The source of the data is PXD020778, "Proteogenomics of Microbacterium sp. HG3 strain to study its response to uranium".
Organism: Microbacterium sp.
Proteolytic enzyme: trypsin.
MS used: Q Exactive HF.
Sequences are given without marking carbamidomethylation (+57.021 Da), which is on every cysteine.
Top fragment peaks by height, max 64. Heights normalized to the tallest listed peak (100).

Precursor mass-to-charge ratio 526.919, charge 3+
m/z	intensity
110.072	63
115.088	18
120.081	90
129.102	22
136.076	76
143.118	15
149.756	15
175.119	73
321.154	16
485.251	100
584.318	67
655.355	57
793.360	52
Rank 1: KGMPYSEMAVFYR
ID confidence: 90%
Mods: none | Formula: C72H107N17O19S2 | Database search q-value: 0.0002 | Neutral mass: 1577.735 Da | Order not shown by the fragments: K1-E7, F11-Y12
Identified fragments: imm(F) (120.08) | imm(Y) (136.08) | y1 (175.12) | y2-NH3 (321.15) | y3 (485.25) | y4 (584.32) | y5 (655.36) | b7 (793.36)